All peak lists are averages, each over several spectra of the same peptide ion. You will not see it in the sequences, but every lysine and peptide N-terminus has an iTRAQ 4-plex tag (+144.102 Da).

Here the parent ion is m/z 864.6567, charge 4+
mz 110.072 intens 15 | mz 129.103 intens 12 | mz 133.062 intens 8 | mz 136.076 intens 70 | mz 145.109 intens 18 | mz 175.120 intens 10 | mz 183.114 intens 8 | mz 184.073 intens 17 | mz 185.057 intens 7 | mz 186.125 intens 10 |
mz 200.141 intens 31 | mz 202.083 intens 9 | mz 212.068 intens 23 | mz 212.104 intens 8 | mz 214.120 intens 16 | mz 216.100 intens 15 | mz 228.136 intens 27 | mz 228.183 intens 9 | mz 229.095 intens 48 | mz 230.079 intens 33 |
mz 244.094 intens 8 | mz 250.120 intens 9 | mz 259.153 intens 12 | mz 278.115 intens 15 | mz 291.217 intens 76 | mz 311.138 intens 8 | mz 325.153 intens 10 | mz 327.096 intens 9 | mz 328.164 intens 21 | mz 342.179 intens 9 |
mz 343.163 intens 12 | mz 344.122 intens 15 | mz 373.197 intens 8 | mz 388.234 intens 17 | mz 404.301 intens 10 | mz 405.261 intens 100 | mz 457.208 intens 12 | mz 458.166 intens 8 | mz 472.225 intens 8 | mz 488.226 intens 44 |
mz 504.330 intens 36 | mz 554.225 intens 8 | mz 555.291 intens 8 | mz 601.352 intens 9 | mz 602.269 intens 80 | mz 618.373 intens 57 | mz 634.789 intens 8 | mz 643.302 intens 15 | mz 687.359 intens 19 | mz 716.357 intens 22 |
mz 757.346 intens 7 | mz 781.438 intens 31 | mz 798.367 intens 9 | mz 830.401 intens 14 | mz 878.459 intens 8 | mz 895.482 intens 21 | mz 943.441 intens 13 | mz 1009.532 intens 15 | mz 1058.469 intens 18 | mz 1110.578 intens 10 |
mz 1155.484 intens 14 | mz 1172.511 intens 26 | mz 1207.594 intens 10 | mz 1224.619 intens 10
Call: NNDNINNDNINNVNIDNYNTNNYNVNK
P(correct): 99%
Modified residues: only the fixed ones | Explained intensity: 78% | Backbone bonds with an ion: 16 of 26 | Order taken from the database: I5-N7, I10-Y18
Assignments:
136.076: immonium Y
145.109: intact tag
186.125: int(NV-CO)
200.141: int(NI-CO)
202.083: int(ND-CO)
214.120: int(NV)
216.100: int(NT)
228.136: int(NI)
229.095: int(NN)
230.079: int(ND)
250.120: int(NY-CO)
259.153: b1
278.115: int(NY)
291.217: y1
328.164: int(NNV)
342.179: int(NIN)
343.163: int(DNI)
344.122: int(NDN)
373.197: b2
388.234: y2-NH3
405.261: y2
457.208: int(NDNI)
458.166: int(NNDN)
488.226: b3
504.330: y3
601.352: y4-NH3
602.269: b4
618.373: y4
781.438: y5
878.459: y6-NH3
895.482: y6
943.441: b7
1009.532: y7
1058.469: b8
1110.578: y8
1155.484: b9-NH3
1172.511: b9
1207.594: y9-NH3
1224.619: y9

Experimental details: Sample from Plasmodium falciparum. The fragments were produced by HCD.